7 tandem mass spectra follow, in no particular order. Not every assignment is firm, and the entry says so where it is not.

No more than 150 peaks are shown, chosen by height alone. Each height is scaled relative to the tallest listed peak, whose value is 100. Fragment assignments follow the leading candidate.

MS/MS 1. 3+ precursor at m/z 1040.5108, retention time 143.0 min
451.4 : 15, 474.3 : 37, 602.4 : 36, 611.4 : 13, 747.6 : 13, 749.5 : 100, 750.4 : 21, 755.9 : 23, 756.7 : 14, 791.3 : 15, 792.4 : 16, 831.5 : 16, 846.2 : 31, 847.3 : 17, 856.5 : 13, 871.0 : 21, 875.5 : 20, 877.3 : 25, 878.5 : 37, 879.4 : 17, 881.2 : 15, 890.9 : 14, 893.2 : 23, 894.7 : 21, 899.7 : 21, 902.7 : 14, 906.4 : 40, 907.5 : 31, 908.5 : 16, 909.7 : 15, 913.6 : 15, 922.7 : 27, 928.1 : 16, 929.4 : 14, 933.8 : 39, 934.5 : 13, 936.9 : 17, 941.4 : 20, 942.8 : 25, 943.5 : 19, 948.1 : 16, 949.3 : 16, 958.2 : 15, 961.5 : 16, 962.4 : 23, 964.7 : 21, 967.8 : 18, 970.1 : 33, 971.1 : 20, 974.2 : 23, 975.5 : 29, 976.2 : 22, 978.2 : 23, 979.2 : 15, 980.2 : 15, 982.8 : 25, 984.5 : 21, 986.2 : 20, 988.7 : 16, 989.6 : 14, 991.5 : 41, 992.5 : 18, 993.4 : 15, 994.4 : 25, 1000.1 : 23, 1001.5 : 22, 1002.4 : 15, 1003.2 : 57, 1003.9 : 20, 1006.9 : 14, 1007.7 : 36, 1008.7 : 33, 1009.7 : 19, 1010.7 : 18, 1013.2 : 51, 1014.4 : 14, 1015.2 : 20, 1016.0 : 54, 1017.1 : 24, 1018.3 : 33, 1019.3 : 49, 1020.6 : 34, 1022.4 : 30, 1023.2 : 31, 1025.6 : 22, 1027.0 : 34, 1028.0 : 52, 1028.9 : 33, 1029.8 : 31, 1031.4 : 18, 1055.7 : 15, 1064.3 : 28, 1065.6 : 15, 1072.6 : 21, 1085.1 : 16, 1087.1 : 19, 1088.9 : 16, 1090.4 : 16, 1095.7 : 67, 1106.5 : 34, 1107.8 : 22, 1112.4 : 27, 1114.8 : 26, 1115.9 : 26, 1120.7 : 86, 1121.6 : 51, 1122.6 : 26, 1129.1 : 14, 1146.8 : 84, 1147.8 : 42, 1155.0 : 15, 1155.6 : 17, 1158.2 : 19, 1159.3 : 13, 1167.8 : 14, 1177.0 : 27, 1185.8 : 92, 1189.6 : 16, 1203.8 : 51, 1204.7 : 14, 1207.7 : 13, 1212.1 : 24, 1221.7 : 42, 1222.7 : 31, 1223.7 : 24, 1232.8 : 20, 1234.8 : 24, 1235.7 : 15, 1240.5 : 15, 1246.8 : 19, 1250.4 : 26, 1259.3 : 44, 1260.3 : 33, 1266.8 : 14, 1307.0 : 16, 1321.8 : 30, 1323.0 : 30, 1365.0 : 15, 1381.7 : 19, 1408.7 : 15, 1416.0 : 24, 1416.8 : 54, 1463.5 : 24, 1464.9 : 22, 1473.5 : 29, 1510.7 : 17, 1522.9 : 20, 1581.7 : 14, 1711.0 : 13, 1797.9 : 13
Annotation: y5 (749.5), b19^2+ (1185.8), b8 (1120.7), b8 isotope (1121.6), b20^2+ (1259.3), b9 (1221.7), y7 (991.5), b6 (906.4), y6 (878.5), y3 (474.3), y4 (602.4), y8 (1106.5), b9 isotope (1222.7), b21^2+ (1323.0), y10 (1321.8), y9 (1234.8), y16^2+ (1000.1), y5 isotope (750.4), b14^2+ (899.7), b10 (1381.7), y7 isotope (992.5), y6 isotope (879.4), b11 (1510.7), y9 isotope (1235.7), y11 (1408.7), b13 (1711.0), b14 (1797.9)
Match: [TMTpro]-QEGSSLTLTC[Carbamidomethyl]EAESSQDLEFQWLR isolated at M+1, confident, 98%
Cleavages seen: 14 of 23
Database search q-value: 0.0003
Source protein: Cell surface glycoprotein MUC18 (MCAM, P43121)
Organism: Homo sapiens

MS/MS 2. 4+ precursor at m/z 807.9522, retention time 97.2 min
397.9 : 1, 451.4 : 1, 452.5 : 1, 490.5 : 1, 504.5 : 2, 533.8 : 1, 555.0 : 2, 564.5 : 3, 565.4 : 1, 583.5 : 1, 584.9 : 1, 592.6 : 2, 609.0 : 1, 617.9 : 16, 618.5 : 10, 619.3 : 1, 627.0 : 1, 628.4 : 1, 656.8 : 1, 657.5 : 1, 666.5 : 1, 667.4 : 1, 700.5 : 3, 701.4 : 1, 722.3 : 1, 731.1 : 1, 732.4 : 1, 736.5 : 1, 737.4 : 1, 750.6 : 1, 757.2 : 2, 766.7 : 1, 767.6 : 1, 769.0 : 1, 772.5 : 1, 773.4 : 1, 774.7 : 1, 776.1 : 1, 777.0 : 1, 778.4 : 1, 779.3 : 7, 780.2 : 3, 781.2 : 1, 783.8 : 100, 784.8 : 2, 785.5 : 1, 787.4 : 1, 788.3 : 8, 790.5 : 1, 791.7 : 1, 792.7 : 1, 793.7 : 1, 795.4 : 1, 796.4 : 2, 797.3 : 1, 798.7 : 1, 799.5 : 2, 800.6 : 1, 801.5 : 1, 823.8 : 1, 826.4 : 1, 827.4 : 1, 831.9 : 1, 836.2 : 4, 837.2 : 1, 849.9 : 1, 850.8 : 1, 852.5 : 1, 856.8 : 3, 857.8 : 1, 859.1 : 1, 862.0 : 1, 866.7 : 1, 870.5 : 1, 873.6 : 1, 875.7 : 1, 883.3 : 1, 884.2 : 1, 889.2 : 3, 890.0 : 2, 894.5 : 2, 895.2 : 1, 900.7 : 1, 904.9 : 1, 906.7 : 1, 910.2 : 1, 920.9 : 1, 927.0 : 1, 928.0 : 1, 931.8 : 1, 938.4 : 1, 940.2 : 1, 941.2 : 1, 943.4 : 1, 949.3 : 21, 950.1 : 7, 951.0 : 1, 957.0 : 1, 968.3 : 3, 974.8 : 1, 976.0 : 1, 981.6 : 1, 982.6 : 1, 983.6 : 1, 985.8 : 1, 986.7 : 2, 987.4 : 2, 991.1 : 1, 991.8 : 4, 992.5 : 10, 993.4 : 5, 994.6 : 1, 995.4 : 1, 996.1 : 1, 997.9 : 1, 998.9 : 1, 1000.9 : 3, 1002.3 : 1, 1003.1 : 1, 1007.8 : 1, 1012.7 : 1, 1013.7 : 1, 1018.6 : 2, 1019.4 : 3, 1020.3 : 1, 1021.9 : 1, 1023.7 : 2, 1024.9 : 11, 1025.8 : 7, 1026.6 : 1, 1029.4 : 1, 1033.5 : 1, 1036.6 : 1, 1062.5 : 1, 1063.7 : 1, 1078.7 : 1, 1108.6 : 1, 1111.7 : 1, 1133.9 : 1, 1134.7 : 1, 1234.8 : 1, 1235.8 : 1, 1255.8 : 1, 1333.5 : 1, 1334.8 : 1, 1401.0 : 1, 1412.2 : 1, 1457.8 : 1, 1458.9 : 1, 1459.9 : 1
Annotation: precursor-H3PO4^4+ (783.8), y13^2+ (949.3), b8-H3PO4^2+ (617.9), y11^2+ (836.2), y2 (564.5), y8^2+ (700.5), b19^3+ (889.2), b20-H3PO4^3+ (894.5), b15^2+ (987.4), y2 isotope (565.4)
Match: [TMTpro]-GK[TMTpro]GGVTGS[Phospho]PEASISGSK[TMTpro]GDLK[TMTpro], fairly confident, 90%
Cleavages seen: 5 of 20
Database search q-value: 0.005
Source protein: Neuroblast differentiation-associated protein AHNAK (AHNAK, Q09666)
Organism: Homo sapiens

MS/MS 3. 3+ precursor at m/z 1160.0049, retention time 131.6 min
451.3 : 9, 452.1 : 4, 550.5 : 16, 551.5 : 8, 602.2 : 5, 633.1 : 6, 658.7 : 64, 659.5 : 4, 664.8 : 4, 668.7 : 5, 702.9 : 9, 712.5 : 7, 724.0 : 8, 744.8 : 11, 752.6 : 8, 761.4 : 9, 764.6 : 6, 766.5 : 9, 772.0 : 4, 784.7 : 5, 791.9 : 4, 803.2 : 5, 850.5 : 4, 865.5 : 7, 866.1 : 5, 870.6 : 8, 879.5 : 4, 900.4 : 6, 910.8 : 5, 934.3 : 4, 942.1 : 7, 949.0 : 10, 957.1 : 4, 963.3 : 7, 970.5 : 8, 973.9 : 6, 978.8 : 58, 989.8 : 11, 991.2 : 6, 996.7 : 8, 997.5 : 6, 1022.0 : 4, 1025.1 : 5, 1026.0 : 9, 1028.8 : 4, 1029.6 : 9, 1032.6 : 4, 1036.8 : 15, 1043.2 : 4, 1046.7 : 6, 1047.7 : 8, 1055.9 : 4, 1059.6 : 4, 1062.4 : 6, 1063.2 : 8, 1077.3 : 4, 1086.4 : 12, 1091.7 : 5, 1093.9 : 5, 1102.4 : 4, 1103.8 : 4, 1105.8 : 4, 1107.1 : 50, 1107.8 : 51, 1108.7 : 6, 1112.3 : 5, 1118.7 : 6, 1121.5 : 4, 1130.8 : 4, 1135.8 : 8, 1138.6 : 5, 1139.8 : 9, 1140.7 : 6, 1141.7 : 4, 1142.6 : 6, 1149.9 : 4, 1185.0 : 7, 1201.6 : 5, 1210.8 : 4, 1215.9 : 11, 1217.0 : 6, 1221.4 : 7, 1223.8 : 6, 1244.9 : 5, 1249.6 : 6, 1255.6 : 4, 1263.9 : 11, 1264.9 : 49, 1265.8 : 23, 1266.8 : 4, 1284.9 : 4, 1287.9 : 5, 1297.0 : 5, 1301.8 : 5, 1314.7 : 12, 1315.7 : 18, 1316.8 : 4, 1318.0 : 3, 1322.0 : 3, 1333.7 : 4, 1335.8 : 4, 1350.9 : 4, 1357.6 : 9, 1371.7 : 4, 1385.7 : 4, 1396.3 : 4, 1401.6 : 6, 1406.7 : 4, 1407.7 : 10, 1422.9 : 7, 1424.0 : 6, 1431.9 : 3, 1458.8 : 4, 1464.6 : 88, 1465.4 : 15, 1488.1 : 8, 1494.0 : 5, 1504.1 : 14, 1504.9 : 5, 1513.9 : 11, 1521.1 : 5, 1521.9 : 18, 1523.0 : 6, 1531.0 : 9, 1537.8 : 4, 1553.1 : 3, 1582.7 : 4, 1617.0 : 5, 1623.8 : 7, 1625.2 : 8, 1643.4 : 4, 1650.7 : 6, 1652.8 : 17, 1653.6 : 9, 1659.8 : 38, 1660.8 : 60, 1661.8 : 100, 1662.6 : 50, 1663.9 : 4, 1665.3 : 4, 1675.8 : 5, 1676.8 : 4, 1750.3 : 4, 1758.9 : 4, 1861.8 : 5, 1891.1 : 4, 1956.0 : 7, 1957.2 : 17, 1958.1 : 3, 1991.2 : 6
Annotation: b22^2+ (1464.6), y9^2+ (658.7), y15^2+ (978.8), y18^2+ (1107.1), b6 (1264.9), b6 isotope (1265.8), b9 (1521.9), y9 (1315.7), y2 (550.5), b4 (1036.8), b9-H2O (1504.1), y22^2+ (1314.7), y6 (989.8), y11^2+ (744.8), b23^2+ (1513.9), y7-NH3 (1029.6), b9^2+ (761.4), b20^2+ (1357.6), y1 (451.3), y15 (1956.0), y20^2+ (1221.4), b8 (1422.9), b8 isotope (1424.0), y4 (764.6), b9 isotope (1523.0), y7 (1046.7), y12 (1617.0), y9 isotope (1316.8), b7 (1335.8), b5 (1149.9)
Match: [TMTpro]-LK[TMTpro]GEIDASVPELEGDLRGPQVDVK[TMTpro] isolated at M+1, fairly confident, 95%
Cleavages seen: 15 of 23
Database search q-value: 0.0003
Source protein: Neuroblast differentiation-associated protein AHNAK (AHNAK, Q09666)
Organism: Homo sapiens

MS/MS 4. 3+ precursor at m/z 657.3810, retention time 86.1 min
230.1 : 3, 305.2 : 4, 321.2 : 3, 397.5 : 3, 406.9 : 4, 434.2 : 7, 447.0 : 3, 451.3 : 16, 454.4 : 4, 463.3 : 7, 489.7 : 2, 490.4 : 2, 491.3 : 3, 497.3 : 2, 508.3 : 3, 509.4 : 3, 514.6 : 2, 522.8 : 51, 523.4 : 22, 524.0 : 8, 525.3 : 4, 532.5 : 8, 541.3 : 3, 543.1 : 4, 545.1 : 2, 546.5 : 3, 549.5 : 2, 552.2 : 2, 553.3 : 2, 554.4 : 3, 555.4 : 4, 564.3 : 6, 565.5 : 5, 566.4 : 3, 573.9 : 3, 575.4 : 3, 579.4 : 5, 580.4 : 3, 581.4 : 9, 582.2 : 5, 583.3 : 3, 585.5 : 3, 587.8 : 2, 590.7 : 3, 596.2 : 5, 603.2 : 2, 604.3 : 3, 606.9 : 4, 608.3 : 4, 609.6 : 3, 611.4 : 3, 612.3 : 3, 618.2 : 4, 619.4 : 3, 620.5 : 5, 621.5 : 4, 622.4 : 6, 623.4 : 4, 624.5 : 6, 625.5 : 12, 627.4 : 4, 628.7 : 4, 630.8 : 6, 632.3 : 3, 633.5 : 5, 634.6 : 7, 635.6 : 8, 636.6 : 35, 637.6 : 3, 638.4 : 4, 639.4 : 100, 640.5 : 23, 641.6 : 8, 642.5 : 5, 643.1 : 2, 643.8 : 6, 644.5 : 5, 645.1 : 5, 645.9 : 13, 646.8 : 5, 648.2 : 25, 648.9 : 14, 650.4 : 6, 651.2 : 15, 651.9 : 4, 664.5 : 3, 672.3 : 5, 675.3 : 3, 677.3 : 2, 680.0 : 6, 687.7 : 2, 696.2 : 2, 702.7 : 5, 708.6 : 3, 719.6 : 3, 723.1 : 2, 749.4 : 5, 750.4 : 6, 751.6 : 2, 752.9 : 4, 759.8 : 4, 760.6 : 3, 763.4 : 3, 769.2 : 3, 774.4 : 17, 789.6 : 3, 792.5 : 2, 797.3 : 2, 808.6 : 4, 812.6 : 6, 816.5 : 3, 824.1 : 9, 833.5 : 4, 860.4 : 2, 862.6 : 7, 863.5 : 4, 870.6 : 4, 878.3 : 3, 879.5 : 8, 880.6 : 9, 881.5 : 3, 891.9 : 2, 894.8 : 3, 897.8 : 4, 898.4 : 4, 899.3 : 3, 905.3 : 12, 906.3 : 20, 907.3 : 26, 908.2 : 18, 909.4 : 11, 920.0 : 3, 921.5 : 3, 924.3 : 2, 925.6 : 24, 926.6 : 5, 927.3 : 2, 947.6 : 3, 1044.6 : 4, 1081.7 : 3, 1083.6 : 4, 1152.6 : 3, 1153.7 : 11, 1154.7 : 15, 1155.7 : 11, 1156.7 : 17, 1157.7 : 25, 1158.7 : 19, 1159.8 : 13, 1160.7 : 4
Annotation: y7^2+ (522.8), y8 (1157.7), y9^2+ (648.2), b6 (925.6), y8 isotope (1158.7), y1 (451.3), y3 (650.4), b6 isotope (926.6), y7 (1044.6), y6 (947.6)
Match: [TMTpro]-AGLEHLPPAEQAK[TMTpro] isolated at M+1, leaning, 70%

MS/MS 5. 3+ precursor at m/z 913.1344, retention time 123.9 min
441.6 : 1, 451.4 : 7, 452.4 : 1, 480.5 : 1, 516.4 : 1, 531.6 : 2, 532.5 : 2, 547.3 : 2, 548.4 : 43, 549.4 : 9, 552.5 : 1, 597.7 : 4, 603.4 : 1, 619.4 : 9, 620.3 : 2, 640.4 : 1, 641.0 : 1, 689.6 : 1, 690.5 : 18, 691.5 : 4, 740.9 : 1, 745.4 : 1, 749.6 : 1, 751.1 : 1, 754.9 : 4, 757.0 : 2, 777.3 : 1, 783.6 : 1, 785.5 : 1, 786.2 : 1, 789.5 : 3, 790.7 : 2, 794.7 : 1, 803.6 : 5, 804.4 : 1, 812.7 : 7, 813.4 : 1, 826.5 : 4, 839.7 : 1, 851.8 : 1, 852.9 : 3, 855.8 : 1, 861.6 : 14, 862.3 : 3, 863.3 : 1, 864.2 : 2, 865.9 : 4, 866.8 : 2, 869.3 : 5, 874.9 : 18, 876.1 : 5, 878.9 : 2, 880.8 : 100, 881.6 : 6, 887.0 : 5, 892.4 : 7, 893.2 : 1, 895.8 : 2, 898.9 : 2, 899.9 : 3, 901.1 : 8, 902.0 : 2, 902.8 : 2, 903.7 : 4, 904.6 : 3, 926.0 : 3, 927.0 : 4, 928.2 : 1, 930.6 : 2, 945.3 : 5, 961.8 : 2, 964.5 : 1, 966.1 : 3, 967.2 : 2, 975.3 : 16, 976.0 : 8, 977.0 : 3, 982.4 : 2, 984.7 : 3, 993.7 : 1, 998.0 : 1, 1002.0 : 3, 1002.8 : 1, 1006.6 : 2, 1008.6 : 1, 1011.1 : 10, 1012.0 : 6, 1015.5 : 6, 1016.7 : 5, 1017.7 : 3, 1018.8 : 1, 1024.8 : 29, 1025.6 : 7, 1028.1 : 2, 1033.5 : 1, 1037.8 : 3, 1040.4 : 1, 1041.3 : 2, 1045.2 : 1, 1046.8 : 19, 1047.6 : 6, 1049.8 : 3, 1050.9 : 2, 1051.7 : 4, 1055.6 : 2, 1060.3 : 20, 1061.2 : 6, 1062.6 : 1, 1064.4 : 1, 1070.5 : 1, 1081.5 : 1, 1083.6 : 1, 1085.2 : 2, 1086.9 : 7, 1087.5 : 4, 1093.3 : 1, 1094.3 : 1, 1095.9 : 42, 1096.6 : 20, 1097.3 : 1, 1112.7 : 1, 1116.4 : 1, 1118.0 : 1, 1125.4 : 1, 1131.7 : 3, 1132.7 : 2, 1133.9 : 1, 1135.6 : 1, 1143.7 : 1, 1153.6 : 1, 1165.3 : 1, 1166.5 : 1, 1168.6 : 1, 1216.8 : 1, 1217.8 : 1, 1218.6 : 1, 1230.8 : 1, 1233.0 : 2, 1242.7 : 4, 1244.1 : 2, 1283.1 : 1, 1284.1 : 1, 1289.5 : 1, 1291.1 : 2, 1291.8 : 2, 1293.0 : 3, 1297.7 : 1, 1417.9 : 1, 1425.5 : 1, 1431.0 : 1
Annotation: precursor-H3PO4^3+ (880.8), y2 (548.4), b17^2+ (1095.9), b15^2+ (1024.8), b16^2+ (1060.3), b17-H3PO4^2+ (1046.8), y4 (690.5), b14^2+ or b15-H3PO4^2+ (975.3), b12^2+ (861.6), b16-H3PO4^2+ (1011.1), y2 isotope (549.4), y3 (619.4), y1 (451.4), y4 isotope (691.5), y6 (903.7), b14-H3PO4^2+ (926.0), y8 (1131.7), y3 isotope (620.3), y8 isotope (1132.7), y1 isotope (452.4)
Match: [TMTpro]-TGTC[Carbamidomethyl]RIS[Phospho]MSEVDLNVAAPK[TMTpro], tentative, 55%; [TMTpro]-TGT[Phospho]C[Carbamidomethyl]RISMSEVDLNVAAPK[TMTpro], doubtful, 15%; [TMTpro]-TGTC[Carbamidomethyl]RISMS[Phospho]EVDLNVAAPK[TMTpro], doubtful, 15%; [TMTpro]-T[Phospho]GTC[Carbamidomethyl]RISMSEVDLNVAAPK[TMTpro], doubtful, 10%
Source protein: Neuroblast differentiation-associated protein AHNAK (AHNAK, Q09666)
Organism: Homo sapiens

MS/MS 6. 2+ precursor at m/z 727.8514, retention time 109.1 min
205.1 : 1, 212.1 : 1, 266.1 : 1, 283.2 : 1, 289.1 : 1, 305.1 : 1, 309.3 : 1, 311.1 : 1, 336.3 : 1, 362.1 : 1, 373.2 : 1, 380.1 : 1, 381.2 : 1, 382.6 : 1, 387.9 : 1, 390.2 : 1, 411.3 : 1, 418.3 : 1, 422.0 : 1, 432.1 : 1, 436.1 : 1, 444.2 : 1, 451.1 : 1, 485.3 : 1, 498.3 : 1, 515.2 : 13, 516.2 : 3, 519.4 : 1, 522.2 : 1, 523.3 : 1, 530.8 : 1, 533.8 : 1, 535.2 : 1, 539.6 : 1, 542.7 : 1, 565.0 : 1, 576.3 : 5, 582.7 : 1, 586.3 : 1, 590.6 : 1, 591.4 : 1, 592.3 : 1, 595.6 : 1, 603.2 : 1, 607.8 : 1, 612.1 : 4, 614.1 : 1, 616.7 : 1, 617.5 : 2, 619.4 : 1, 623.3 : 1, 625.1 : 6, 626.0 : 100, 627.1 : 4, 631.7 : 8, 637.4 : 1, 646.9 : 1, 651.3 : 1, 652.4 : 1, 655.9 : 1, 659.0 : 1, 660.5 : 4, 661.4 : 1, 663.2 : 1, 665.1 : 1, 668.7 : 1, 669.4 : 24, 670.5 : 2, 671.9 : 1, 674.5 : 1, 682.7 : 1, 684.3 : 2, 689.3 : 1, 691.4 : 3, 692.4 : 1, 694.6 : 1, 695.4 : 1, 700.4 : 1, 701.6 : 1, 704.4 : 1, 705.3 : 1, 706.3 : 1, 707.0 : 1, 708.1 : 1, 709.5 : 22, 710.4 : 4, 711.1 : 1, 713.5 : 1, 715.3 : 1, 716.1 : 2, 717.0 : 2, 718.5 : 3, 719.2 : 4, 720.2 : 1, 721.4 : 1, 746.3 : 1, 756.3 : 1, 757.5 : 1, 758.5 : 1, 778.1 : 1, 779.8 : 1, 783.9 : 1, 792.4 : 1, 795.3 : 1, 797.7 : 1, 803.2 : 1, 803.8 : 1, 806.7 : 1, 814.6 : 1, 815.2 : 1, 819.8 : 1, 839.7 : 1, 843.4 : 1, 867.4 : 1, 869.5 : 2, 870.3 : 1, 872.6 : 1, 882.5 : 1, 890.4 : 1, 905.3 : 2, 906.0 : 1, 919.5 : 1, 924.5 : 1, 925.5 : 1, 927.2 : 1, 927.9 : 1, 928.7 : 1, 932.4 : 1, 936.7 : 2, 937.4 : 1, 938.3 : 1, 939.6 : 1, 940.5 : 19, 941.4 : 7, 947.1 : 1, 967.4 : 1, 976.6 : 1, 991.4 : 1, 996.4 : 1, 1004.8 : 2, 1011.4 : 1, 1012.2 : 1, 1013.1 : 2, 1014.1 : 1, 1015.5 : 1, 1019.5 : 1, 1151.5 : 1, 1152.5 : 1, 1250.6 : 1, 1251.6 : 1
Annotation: b4 (709.5), b6 (940.5), y5 (515.2), b6 isotope (941.4), b4 isotope (710.4), precursor-H2O^2+ (719.2), y5 isotope (516.2), b4-H2O (691.4), b5 (869.5), b4-H2O isotope (692.4), b5 isotope (870.3)
Match: [TMTpro]-MSGEC[Carbamidomethyl]APNVSV, confident, 99%
Cleavages seen: 3 of 10
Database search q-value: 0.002
Source protein: Keratin, type II cytoskeletal 1 (KRT1, P04264)
Organism: Homo sapiens

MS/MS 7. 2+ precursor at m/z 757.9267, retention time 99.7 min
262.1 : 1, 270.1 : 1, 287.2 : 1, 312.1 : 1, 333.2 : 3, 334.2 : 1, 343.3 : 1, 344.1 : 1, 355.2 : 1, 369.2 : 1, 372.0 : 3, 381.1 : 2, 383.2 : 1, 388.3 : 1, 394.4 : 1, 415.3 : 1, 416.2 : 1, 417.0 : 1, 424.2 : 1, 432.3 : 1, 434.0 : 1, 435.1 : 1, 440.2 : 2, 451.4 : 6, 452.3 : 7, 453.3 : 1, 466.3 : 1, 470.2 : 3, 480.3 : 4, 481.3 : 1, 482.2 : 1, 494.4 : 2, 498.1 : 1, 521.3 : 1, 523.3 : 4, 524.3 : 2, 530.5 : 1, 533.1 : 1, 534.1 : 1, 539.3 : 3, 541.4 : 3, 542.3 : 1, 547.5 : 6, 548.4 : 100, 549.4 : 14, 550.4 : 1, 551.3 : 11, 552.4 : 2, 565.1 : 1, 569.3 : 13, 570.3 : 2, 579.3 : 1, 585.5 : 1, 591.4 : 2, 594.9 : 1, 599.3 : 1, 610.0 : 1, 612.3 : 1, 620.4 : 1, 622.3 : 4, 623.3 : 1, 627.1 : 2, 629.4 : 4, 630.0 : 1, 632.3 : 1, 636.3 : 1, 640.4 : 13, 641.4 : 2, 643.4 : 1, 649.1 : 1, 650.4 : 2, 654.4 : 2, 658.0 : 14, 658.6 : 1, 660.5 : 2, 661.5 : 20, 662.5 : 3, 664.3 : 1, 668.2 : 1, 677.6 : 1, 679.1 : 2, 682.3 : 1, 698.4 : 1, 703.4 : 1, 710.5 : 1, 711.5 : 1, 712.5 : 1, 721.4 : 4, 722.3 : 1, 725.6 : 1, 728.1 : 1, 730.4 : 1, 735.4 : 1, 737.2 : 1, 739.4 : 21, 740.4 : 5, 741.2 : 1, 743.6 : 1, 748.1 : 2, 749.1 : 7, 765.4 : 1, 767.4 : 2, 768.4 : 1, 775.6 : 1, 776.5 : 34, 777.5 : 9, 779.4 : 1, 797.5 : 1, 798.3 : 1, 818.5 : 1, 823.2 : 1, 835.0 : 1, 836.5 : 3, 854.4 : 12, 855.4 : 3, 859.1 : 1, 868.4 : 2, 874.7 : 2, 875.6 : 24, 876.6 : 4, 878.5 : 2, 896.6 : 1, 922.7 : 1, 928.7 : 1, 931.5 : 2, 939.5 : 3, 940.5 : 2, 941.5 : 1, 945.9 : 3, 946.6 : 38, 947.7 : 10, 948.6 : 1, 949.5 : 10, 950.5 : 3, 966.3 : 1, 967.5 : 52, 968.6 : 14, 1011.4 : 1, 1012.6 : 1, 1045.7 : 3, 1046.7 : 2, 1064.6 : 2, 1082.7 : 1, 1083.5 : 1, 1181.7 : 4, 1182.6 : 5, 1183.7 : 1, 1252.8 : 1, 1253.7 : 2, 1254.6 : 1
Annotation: y2 (548.4), b10 (967.5), y6 (946.6), y4 (776.5), y5 (875.6), b8 (739.4), y3 (661.5), y10^2+ (658.0), b10 isotope (968.6), y2 isotope (549.4), b6 (569.3), b7 (640.4), b9 (854.4), b6-H2O (551.3), y6 isotope (947.7), b10-H2O (949.5), y4 isotope (777.5), precursor-H2O^2+ (749.1), b5-H2O (452.3), y1 (451.4), b8 isotope (740.4), b7-H2O (622.3), y9^2+ (629.4), y5 isotope (876.6), b8-H2O (721.4), y7 (1045.7), y3 isotope (662.5), b9 isotope (855.4), b10-H2O isotope (950.5), b9-H2O (836.5), a10 (939.5), b5 (470.2), b6 isotope (570.3), b6-H2O isotope (552.4), y7 isotope (1046.7), b7 isotope (641.4), b7-H2O isotope (623.3), b8-H2O isotope (722.3), b5-H2O isotope (453.3)
Match: AEGPDVAVDLPK[TMTpro], confident, 99%
Cleavages seen: 9 of 11
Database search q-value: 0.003
Source protein: Neuroblast differentiation-associated protein AHNAK (AHNAK, Q09666)
Organism: Homo sapiens

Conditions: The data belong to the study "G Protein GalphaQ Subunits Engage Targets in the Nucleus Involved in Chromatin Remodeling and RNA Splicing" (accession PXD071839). Sample origin: Homo sapiens. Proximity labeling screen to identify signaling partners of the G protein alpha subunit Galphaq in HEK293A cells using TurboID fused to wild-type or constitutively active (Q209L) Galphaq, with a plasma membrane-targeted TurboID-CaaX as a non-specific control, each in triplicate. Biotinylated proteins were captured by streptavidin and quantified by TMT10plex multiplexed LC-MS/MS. Enzyme: trypsin. These are CID spectra acquired on Orbitrap Fusion. Fragment masses are of low resolution, good to about 0.5 m/z.